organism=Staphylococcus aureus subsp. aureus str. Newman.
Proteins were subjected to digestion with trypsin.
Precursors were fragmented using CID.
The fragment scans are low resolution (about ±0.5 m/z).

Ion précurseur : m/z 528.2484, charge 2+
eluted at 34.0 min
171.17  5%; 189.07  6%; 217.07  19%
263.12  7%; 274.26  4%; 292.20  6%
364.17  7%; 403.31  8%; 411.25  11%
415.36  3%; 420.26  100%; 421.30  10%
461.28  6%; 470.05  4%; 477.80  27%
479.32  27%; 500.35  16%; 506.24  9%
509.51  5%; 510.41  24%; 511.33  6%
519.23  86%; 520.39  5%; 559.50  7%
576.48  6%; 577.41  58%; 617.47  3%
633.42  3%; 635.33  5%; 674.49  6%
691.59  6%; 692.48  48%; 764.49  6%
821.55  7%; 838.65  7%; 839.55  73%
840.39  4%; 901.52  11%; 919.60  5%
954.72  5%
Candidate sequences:
1. TDFDGVEHK[+8.0142] | confident
Modifications: a heavy SILAC label on K9
Formula: C39[13C]6H66N10[15N]2O17
Precursor error: +1.1 ppm
Intensity explained: 81%
Bonds covered: 7 of 8
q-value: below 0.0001
Taxon: Staphylococcus aureus
Measured neutral mass: 1054.482 Da
Fragment matches: y_2 (292.20), y_3 (421.30), y_5 (577.41), y_6 (692.48), y_7 (839.55), y_7(2+) (420.26), y_8(2+) (477.80), b_2 (217.07), b_3 (364.17), b_4 (479.32), b_6 (635.33), b_7 (764.49), b_8 (901.52), y_2-18 (274.26), y_3-18 (403.31), y_5-18 (559.50), y_6-18 (674.49), y_7-18 (821.55), y_7-18(2+) (411.25), b_4-18 (461.28), b_6-18 (617.47), parent-18(2+) (519.23), y_7+i (840.39)